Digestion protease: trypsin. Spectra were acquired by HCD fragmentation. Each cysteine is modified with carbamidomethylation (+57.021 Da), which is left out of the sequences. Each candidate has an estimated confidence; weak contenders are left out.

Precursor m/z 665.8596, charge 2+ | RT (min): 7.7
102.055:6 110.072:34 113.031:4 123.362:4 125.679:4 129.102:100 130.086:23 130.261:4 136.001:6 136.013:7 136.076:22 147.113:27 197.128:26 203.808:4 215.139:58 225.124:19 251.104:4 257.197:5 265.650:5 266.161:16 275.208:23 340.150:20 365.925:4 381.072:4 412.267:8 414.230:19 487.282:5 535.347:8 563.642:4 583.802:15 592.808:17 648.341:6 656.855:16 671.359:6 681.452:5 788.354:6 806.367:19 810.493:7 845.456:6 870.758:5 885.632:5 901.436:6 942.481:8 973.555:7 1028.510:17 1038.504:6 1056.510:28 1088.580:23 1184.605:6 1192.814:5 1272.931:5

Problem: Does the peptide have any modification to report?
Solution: No, there is none to report.

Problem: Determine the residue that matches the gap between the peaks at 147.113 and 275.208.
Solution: The spacing comes out at 128.095. That corresponds to lysine (K), residue mass 128.095.

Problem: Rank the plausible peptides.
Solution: ELDYERIHKK (near certain)

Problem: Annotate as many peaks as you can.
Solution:
  129.102 y(1)-H2O
  215.139 a(2)
  110.072 immonium H
  1056.510 b(8)
  147.113 y(1)
  1088.580 y(8)
  130.086 y(1)-NH3
  275.208 y(2)
  136.076 immonium Y
  340.150 b(3)-H2O
  806.367 b(6)
  225.124 b(2)-H2O
  1028.510 a(8)
  592.808 b(9)++
  266.161 internal-HK
  656.855 p-H2O++
  583.802 b(9)-H2O++
  412.267 y(3)
  535.347 internal-RIHK
  973.555 y(7)
  810.493 y(6)
  1038.504 b(8)-H2O
  102.055 a(1)
  901.436 b(7)-H2O
  1184.605 b(9)
  788.354 b(6)-H2O
  257.197 y(2)-H2O
  681.452 y(5)
  487.282 y(7)++